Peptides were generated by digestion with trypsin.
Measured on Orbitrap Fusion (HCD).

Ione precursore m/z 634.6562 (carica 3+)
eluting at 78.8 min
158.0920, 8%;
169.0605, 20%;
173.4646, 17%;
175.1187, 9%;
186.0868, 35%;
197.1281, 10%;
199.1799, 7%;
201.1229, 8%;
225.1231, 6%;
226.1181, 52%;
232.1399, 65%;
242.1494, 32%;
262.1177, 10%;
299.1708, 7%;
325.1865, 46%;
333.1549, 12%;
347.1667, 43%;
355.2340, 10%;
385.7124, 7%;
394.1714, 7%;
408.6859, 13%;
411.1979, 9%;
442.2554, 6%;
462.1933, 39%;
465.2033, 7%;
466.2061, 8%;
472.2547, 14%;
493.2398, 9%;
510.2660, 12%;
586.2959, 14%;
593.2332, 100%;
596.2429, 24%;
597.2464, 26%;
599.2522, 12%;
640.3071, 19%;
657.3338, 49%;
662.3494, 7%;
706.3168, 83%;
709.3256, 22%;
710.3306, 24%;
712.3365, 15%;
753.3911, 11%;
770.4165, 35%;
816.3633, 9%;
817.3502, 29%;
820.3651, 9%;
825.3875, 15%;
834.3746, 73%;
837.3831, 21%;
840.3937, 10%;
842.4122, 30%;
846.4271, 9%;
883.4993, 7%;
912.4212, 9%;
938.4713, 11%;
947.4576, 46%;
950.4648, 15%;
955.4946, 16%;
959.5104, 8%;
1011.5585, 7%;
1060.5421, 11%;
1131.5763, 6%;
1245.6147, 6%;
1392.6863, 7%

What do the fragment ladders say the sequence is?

The precursor at m/z 634.6562 with charge 3+ has a neutral mass of 1900.947 Da.

Beginning at water plus a proton (19.018), read the y ions from the C-terminus:
y1 175.1187: +156.1009 = R
y2 232.1399: +57.0212 = G
y3 347.1667: +115.0268 = D
y4 462.1933: +115.0266 = D
y5 593.2332: +131.0399 = M
y6 706.3168: +113.0836 = L/I
y7 834.3746: +128.0578 = Q
y8 947.4576: +113.0830 = L/I
y9 1060.5421: +113.0845 = L/I
y10 1131.5763: +71.0342 = A
y11 1245.6147: +114.0384 = N
y12 1392.6863: +147.0716 = F
Interval from the last y ion to the full peptide (MH+): 509.27 = a gap of unknown composition

The b ions, taken from the N-terminus, build up from a proton (1.007):
b2 186.0868: +185.0795 = possibly A + N, or G + Q
b4 411.1979: +225.1111 = possibly P + Q
b5 510.2660: +99.0681 = V
b6 657.3338: +147.0678 = F
b8 842.4122: +185.0784 = possibly A + N, or G + Q
b9 955.4946: +113.0824 = L/I

Result: [gap 185.0795][gap 225.1111]VFNALLQLMDDGR, incomplete where a mass is shown. Leu and Ile weigh the same, so both are written L.

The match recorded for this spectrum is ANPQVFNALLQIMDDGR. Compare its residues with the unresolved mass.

- AN: calculated 185.080, observed 185.0795
- PQ: calculated 225.111, observed 225.1111
Total: 1900.947 Da calculated, 1900.947 Da from the precursor.

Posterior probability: 0.99
Assignments: 158.0920 (a2) | 169.0605 (b2-NH3) | 175.1187 (y1) | 186.0868 (b2) | 226.1181 (internal-PQ) | 232.1399 (y2) | 242.1494 (internal-LQ) | 262.1177 (internal-FN) | 299.1708 (internal-NAL) | 325.1865 (internal-PQV) | 333.1549 (internal-FNA) | 347.1667 (y3) | 355.2340 (internal-LLQ) | 394.1714 (b4-NH3) | 408.6859 (y7-H2O++) | 411.1979 (b4) | 462.1933 (y4) | 472.2547 (internal-PQVF) | 493.2398 (b5-NH3) | 510.2660 (b5) | 586.2959 (internal-PQVFN) | 593.2332 (y5) | 640.3071 (b6-NH3) | 657.3338 (b6) | 706.3168 (y6) | 816.3633 (y7-H2O) | 817.3502 (y7-NH3) | 825.3875 (b8-NH3) | 834.3746 (y7) | 842.4122 (b8) | 938.4713 (b9-NH3) | 947.4576 (y8) | 955.4946 (b9) | 1060.5421 (y9) | 1131.5763 (y10) | 1245.6147 (y11) | 1392.6863 (y12)